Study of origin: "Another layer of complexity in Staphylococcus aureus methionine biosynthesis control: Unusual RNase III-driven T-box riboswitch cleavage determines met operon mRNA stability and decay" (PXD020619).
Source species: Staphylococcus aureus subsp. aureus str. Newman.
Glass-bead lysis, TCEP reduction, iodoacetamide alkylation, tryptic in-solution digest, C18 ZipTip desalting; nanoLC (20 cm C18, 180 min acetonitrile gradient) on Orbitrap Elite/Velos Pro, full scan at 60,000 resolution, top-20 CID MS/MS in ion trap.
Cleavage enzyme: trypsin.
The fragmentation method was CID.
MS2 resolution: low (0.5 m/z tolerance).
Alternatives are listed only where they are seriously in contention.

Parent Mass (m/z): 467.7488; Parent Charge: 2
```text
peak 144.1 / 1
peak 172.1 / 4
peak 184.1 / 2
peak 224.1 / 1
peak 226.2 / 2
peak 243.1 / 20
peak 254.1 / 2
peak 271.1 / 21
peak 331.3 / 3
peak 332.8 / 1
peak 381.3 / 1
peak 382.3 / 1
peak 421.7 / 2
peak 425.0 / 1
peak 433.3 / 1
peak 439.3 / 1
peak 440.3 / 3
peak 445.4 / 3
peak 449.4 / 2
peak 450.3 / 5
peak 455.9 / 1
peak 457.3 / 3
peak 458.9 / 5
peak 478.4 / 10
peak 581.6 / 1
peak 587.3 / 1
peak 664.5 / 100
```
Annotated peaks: [(172.1, "b1"), (243.1, "a2"), (271.1, "b2"), (331.3, "y3"), (440.3, "b3-NH3"), (457.3, "b3"), (458.9, "precursor-H2O^2"), (478.4, "y4"), (664.5, "y5")]
Peptide call: [+57.0215]-NVWFGVR (likely, 80%)
Observed mass: 933.483 Da